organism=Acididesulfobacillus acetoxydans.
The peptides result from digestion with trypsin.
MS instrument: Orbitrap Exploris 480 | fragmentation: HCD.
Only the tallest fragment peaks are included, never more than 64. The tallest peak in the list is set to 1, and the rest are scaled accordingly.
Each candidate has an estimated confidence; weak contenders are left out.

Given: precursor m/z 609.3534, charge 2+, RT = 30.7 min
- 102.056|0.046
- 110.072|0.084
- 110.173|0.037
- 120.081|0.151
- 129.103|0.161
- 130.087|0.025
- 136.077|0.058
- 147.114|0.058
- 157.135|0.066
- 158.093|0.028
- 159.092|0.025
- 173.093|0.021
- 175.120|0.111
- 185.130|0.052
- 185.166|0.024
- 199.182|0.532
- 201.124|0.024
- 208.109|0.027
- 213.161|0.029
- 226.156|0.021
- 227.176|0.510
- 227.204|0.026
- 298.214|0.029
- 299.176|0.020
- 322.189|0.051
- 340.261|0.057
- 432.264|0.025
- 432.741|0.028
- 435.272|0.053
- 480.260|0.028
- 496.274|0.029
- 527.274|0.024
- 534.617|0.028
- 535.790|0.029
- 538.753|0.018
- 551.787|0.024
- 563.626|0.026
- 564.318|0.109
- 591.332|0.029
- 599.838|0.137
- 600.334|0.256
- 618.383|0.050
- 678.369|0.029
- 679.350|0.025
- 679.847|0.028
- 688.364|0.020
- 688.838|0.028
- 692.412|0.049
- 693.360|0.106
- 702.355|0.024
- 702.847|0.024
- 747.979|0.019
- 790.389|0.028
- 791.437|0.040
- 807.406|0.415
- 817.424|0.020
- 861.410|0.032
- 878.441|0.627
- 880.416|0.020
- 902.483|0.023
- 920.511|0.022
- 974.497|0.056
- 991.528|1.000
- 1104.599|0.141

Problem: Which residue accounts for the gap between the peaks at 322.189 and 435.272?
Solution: The gap comes to 113.083. The residue that fits is leucine or isoleucine (L/I), residue mass 113.084.

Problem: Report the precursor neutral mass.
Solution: The calculation (m/z − 1.00728) × 2 returns 1216.692 Da.

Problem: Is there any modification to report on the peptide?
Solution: No modifications to list.

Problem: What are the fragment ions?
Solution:
102.06 imm. E
120.08 imm. F
157.14 internal LA-CO
158.09 y1-NH3
175.12 y1
185.13 internal LA
199.18 a2
227.18 b2
298.21 internal LLA
299.18 internal LAN
322.19 y2
340.26 b3
435.27 y3
564.32 y4
693.36 y5
807.41 y6
861.41 y7-NH3
878.44 y7
974.50 y8-NH3
991.53 y8

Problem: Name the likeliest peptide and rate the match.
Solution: ILLANEELFR
Reliability: very strong, 99%
Other possibilities: none in contention

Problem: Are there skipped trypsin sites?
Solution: The peptide contains none.

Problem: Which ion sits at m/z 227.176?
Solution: The peak at m/z 227.176 is b2: the first 2 residues (IL), charge 1+.

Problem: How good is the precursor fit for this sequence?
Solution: A theoretical m/z of 609.3481 puts the error at +8.8 ppm.

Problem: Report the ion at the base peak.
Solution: The m/z 991.528 peak is y8, meaning the last 8 residues (LANEELFR), charge 1+.